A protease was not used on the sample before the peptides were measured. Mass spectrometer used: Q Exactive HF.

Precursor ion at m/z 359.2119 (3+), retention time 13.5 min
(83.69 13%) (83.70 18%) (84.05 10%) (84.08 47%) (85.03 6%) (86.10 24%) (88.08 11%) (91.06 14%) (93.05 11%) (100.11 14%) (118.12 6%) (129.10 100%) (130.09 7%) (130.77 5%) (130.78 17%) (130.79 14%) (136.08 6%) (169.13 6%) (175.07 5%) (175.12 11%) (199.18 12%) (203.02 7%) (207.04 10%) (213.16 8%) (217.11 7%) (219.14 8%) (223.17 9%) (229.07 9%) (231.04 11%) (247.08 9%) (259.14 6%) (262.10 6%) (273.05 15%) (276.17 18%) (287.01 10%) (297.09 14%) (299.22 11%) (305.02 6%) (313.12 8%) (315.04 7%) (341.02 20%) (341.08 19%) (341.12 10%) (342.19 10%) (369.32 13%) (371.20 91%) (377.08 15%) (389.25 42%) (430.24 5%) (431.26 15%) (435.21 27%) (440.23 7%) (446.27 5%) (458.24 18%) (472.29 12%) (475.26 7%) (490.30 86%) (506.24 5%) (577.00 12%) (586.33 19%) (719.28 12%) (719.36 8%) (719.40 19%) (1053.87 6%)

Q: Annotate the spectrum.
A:
mz,ion
175.12,y1
276.17,y2
389.25,y3
490.30,y4
371.20,b3
458.24,b4
586.33,b5
259.14,y2-NH3
472.29,y4-H2O
440.23,b4-H2O
430.24,a4
84.08,imm K-NH3
86.10,imm L/I

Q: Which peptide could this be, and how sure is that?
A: {"RVDSKTLTR": "99%"}